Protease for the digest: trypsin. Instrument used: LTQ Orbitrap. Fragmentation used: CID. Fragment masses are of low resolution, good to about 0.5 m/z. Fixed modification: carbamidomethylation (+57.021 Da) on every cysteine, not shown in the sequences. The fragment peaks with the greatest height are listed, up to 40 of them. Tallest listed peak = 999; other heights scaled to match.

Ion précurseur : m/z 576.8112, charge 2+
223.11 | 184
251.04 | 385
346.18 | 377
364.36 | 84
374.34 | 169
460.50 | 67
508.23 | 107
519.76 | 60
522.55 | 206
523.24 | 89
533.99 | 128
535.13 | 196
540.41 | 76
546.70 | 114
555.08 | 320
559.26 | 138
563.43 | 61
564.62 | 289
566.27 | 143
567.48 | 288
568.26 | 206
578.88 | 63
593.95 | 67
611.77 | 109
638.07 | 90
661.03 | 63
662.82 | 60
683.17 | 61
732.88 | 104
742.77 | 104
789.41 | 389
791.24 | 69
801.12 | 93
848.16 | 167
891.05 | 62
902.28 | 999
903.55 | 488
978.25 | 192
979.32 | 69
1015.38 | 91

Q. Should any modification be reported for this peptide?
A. Modifications to report: none.

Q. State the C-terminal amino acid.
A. The residue is arginine (R).

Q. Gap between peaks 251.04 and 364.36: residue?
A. A residue mass of 113.08, that of leucine or isoleucine (L/I), matches the observed gap of 113.32.

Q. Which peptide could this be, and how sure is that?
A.
1. HIIGQDDAKR (98%)

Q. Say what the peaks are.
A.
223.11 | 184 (a2)
251.04 | 385 (b2)
346.18 | 377 (b3-H2O)
364.36 | 84 (b3)
374.34 | 169 (y3)
460.50 | 67 (unassigned)
508.23 | 107 (y9²⁺)
519.76 | 60 (unassigned)
522.55 | 206 (unassigned)
523.24 | 89 (unassigned)
533.99 | 128 (unassigned)
535.13 | 196 (unassigned)
540.41 | 76 (unassigned)
546.70 | 114 (unassigned)
555.08 | 320 (unassigned)
559.26 | 138 (unassigned)
563.43 | 61 (unassigned)
564.62 | 289 (unassigned)
566.27 | 143 (unassigned)
567.48 | 288 (precursor-H2O²⁺)
568.26 | 206 (unassigned)
578.88 | 63 (unassigned)
593.95 | 67 (unassigned)
611.77 | 109 (unassigned)
638.07 | 90 (unassigned)
661.03 | 63 (unassigned)
662.82 | 60 (unassigned)
683.17 | 61 (unassigned)
732.88 | 104 (unassigned)
742.77 | 104 (unassigned)
789.41 | 389 (y7)
791.24 | 69 (unassigned)
801.12 | 93 (unassigned)
848.16 | 167 (unassigned)
891.05 | 62 (unassigned)
902.28 | 999 (y8)
903.55 | 488 (unassigned)
978.25 | 192 (b9)
979.32 | 69 (b9 13C)
1015.38 | 91 (y9)

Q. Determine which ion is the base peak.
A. That's y8 at m/z 902.28, in other words the last 8 residues (IGQDDAKR), charge 1+.

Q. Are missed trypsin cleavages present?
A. Yes, 1: after K9.

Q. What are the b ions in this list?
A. b2, b3 and b9.

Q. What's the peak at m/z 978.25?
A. m/z 978.25 represents b9, namely the first 9 residues (HIIGQDDAK), charge 1+.